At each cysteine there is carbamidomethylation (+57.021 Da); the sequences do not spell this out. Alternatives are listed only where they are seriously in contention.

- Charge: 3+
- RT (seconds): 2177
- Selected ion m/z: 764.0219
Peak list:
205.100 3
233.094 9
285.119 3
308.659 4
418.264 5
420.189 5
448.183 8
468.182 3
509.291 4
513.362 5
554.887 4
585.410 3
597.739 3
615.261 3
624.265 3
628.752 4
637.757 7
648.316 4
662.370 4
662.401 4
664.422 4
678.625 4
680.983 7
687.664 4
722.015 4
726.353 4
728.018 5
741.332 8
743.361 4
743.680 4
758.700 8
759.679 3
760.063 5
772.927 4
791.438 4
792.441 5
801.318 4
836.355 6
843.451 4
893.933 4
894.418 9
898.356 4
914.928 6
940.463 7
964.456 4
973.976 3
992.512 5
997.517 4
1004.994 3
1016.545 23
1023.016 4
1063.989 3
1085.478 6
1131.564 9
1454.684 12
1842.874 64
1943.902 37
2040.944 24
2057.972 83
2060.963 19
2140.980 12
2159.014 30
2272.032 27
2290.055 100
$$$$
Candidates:
* MTNTGM[Oxidation]LAGEHDPQEMIASLK	98%
Elemental formula: C94H156N26O34S3; Theoretical neutral mass: 2289.0439 Da; Mass error: -0.0 ppm; Share of listed intensity explained: 51%; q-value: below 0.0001; Species: Caulobacter vibrioides; Observed mass: 2289.044 Da; Order not shown by the fragments: G5-A8, G9-H11, P13-Q14, M16-I17, A18-K21
Annotation: 205.100 [a2], 233.094 [b2], 418.264 [y4], 420.189 [a4], 448.183 [b4], 628.752 [b12-H2O^2+], 637.757 [b12^2+], 662.401 [y6], 791.438 [y7], 836.355 [b8], 1016.545 [y9], 1131.564 [y10], 1454.684 [y13], 1842.874 [y17], 1943.902 [y18], 2040.944 [y19-NH3], 2057.972 [y19], 2140.980 [y20-H2O], 2159.014 [y20]

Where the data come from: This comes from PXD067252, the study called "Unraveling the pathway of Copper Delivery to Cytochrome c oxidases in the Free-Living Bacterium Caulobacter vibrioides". Biological source: Caulobacter vibrioides NA1000. Recorded for this sample: strain: NA1000; material: whole cells. Protein digestion was performed with trypsin. The instrument in this experiment was timsTOF Pro.